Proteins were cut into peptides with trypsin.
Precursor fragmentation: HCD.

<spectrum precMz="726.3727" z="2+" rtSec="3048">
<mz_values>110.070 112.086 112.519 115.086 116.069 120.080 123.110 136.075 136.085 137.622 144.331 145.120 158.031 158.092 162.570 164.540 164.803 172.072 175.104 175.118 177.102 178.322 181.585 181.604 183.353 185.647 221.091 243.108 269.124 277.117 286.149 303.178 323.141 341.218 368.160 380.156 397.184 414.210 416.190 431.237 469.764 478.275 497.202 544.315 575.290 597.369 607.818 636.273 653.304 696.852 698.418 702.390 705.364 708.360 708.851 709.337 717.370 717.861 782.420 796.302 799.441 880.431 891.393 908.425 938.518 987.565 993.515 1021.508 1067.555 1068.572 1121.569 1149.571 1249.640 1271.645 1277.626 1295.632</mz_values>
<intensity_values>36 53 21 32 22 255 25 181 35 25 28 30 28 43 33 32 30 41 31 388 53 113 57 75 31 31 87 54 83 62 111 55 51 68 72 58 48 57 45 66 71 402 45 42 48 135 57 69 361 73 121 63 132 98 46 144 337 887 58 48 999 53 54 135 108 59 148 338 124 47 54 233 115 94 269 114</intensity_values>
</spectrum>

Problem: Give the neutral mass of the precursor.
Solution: By the relation M = (m/z − 1.00728) × 2, M is 1450.731 Da.

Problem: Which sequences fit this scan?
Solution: YGFERPSAIQQR
How sure: almost certain, 99%

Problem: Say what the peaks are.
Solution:
mz,ion
175.118,y1
303.178,y2
431.237,y3
544.315,y4
702.390,y6
799.441,y7
478.275,y8^2+
221.091,b2
368.160,b3
497.202,b4
653.304,b5
908.425,b8
1021.508,b9
1149.571,b10
575.290,b10^2+
1277.626,b11
158.092,y1-NH3
286.149,y2-NH3
414.210,y3-NH3
782.420,y7-NH3
938.518,y8-NH3
469.764,y8-NH3^2+
1067.555,y9-NH3
607.818,y10-NH3^2+
1271.645,y11-NH3
636.273,b5-NH3
891.393,b8-NH3
880.431,a8
993.515,a9
1121.569,a10
717.370,precursor-H2O^2+
717.861,precursor-NH3^2+
277.117,internal FE
112.086,immonium R-NH3
120.080,immonium F
136.075,immonium Y

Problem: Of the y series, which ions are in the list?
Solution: y1, y2, y3, y4, y6, y7 and y8.

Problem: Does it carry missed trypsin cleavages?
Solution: None present.

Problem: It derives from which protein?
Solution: ATP-dependent RNA helicase eIF4A (RHTO0S_18e01772g, A0A061BKP0, Rhodotorula toruloides), residues 61 to 72; the same sequence is also encoded elsewhere (other genes: 2).

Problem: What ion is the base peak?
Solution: You are looking at y7 at m/z 799.441, which corresponds to the last 7 residues (PSAIQQR), charge 1+.